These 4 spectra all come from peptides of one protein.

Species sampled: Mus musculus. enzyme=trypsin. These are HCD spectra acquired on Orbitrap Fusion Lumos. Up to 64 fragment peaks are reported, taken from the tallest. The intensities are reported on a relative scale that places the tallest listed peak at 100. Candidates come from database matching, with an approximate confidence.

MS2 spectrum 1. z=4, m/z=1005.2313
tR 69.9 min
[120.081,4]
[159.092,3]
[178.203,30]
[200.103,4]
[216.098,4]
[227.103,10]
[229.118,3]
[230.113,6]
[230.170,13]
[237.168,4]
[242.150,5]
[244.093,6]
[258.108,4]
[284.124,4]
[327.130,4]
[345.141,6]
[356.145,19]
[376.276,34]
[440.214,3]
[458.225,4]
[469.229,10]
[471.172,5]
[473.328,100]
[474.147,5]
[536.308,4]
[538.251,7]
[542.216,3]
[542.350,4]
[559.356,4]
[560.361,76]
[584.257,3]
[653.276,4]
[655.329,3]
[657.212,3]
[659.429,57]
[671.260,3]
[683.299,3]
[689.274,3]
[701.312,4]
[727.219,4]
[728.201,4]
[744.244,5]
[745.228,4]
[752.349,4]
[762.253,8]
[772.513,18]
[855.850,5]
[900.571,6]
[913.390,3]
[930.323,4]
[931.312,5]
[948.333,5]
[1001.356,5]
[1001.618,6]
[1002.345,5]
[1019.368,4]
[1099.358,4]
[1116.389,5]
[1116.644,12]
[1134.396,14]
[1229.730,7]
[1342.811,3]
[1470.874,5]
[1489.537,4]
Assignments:
376.276 y1 +K(tmt)
473.328 y2 +P
237.168 y2 2+
560.361 y3 +S
659.429 y4 +V
772.513 y5 +L
900.571 y6 +Q
1001.618 y7 +T
1116.644 y8 +D
1229.730 y9 +L
1342.811 y10 +L
1470.874 y12 +GA
244.093 b2 +NE
474.147 b4 +DD
762.253 b7 +SNS
948.333 b8 +W
1019.368 b9 +A
1134.396 b10 +D
1489.537 b13 +PEE
542.350 y3-H2O
657.212 b6-H2O
744.244 b7-H2O
745.228 b7-NH3
930.323 b8-H2O
931.312 b8-NH3
1001.356 b9-H2O
1002.345 b9-NH3
1116.389 b10-H2O
216.098 a2
200.103 internal AQ
227.103 internal PE
229.118 internal LD
230.113 internal QT
242.150 internal QL
258.108 internal AEG
284.124 internal ADP
327.130 internal QTD-H2O
345.141 internal QTD
356.145 internal PEE
458.225 internal LDTQ
469.229 internal PEEL
471.172 internal DPEE
655.329 internal PEELSV
159.092 W immonium
230.170 cleaved tag
Proposed sequence: NEDDSNSWADPEELSVAQTDGSAEGALLDTQLVSPK(tmt)
Probability: 99%

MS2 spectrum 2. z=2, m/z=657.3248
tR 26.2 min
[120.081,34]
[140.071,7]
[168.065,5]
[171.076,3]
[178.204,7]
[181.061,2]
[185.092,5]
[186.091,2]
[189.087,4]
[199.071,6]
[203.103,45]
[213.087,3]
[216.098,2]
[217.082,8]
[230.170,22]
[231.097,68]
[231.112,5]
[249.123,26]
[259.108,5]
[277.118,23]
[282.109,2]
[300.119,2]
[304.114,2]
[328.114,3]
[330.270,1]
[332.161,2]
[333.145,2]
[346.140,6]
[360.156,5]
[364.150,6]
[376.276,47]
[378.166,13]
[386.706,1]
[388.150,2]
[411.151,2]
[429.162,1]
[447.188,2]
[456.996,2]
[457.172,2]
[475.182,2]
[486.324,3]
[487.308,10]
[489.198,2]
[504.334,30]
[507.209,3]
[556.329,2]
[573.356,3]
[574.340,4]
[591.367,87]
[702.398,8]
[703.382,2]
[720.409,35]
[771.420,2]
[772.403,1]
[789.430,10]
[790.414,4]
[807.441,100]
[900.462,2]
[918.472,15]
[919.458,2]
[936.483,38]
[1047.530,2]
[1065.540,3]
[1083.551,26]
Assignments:
376.276 y1 +K(tmt)
504.334 y2 +Q
591.367 y3 +S
720.409 y4 +E
807.441 y5 +S
936.483 y6 +E
1083.551 y7 +F
231.097 b2 +TE
378.166 b3 +F
507.209 b4 +E
486.324 y2-H2O
487.308 y2-NH3
573.356 y3-H2O
574.340 y3-NH3
702.398 y4-H2O
703.382 y4-NH3
789.430 y5-H2O
790.414 y5-NH3
918.472 y6-H2O
919.458 y6-NH3
1065.540 y7-H2O
213.087 b2-H2O
360.156 b3-H2O
489.198 b4-H2O
203.103 a2
189.087 internal ES-CO
199.071 internal ES-H2O
216.098 internal SQ
217.082 internal ES
249.123 internal EF-CO
259.108 internal EF-H2O
277.118 internal EF
304.114 internal SES
346.140 internal FES-H2O
364.150 internal FES
120.081 F immonium
230.170 cleaved tag
Proposed sequence: TEFESESQK(tmt)
Probability: 99%

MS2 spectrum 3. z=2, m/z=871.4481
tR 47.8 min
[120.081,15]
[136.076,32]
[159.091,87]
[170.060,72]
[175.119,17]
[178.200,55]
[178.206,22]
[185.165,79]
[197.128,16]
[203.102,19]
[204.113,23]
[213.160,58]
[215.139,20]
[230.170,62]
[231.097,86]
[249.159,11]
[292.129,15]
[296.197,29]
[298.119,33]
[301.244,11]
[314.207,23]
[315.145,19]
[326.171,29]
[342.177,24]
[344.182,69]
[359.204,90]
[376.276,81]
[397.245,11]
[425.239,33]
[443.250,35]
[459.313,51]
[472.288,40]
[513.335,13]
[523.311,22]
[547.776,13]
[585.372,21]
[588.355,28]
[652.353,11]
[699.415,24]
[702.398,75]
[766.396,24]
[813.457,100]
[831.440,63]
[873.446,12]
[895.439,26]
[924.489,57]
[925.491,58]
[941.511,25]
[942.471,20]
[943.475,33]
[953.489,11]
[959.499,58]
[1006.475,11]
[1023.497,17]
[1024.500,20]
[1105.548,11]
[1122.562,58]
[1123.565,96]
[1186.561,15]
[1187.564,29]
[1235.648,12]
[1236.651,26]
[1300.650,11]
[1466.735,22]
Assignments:
376.276 y1 +K(tmt)
523.311 y2 +M(ox)
652.353 y3 +E
766.396 y4 +N
895.439 y5 +E
1023.497 y6 +Q
1186.561 y7 +Y
213.160 b2 +VI
314.207 b3 +T
443.250 b4 +E
459.313 y2-CH4SO
588.355 y3-CH4SO
702.398 y4-CH4SO
831.440 y5-CH4SO
959.499 y6-CH4SO
1006.475 y6-NH3
1122.562 y7-CH4SO
1235.648 y8-CH4SO
296.197 b3-H2O
425.239 b4-H2O
185.165 a2
326.171 internal ITE-H2O
344.182 internal ITE
136.076 Y immonium
230.170 cleaved tag
1024.500 y6 M+1
Proposed sequence: VITELYQENEM(ox)K(tmt)
Probability: 99%

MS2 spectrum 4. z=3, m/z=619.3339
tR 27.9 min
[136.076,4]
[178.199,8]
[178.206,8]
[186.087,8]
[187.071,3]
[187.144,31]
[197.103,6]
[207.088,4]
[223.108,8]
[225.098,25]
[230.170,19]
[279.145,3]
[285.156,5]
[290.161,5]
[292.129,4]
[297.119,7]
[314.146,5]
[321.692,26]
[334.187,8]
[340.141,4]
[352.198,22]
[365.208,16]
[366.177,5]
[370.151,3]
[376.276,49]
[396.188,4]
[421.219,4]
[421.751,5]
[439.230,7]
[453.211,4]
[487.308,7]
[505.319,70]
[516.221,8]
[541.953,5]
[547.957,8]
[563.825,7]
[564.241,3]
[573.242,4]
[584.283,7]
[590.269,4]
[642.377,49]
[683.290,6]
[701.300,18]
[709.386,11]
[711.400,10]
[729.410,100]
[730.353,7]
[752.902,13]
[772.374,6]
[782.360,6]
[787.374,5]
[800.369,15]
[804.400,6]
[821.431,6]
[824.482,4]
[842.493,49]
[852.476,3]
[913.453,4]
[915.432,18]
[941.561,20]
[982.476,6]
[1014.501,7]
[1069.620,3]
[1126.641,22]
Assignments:
376.276 y1 +K(tmt)
505.319 y2 +E
642.377 y3 +H
321.692 y3 2+
729.410 y4 +S
365.208 y4 2+
842.493 y5 +I
421.751 y5 2+
941.561 y6 +V
1069.620 y7 +Q
1126.641 y8 +G
563.825 y8 2+
709.386 y10 2+ +YQ
752.902 y11 2+ +S
821.431 y12 2+ +H
547.957 y12 3+
352.198 b3 +TIH
439.230 b4 +S
730.353 b6 +YQ
787.374 b7 +G
915.432 b8 +Q
1014.501 b9 +V
487.308 y2-H2O
711.400 y4-H2O
824.482 y5-H2O
334.187 b3-H2O
421.219 b4-H2O
584.283 b5-H2O
187.144 a2
186.087 internal QG
197.103 internal HS-CO
207.088 internal HS-H2O
225.098 internal HS
285.156 internal GQV
292.129 internal YQ
314.146 internal QGQ
516.221 internal HSYQ
136.076 Y immonium
230.170 cleaved tag
Proposed sequence: TIHSYQGQVISHEK(tmt)
Probability: 99%

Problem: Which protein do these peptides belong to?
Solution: Melanoma inhibitory activity protein 2 (Mia2, Q91ZV0).

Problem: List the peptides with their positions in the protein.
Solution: NEDDSNSWADPEELSVAQTDGSAEGALLDTQLVSPK (542-577), TEFESESQK (964-972), VITELYQENEMK (979-990), TIHSYQGQVISHEK (1040-1053).

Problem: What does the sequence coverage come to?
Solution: The protein has 1396 residues and they cover 71 of them (5%).